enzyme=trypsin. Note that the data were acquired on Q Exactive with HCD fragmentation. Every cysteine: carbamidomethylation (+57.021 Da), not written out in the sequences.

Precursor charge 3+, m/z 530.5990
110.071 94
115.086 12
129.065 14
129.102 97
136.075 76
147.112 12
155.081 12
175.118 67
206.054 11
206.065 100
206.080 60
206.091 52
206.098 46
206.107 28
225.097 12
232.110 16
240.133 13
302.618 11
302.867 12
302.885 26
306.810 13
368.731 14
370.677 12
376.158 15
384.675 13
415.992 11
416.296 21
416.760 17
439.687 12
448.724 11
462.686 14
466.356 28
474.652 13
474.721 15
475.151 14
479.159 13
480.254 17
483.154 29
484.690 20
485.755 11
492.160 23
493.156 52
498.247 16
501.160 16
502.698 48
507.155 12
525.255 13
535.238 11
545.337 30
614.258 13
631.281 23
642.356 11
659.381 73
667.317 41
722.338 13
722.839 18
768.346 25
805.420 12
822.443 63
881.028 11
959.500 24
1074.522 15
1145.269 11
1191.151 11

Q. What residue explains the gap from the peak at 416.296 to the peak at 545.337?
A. A residue mass of 129.043, that of glutamate (E), matches the observed gap of 129.041.

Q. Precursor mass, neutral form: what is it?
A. 1588.775 Da, calculated as (m/z − 1.00728) × 3.

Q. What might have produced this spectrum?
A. {"KQCVDHYNEIKR": "99%"}

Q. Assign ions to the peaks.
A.
imm H	110.071
imm Y	136.075
y1	175.118
b2-NH3	240.133
b6-NH3++	376.158
b6++	384.675
y3	416.296
y7++	480.254
b4-H2O	498.247
y4	545.337
b5-NH3	614.258
b5	631.281
y5-NH3	642.356
y5	659.381
y10++	667.317
y11-H2O++	722.338
y11-NH3++	722.839
b6	768.346
y6-NH3	805.420
y6	822.443
y7	959.500
y8	1074.522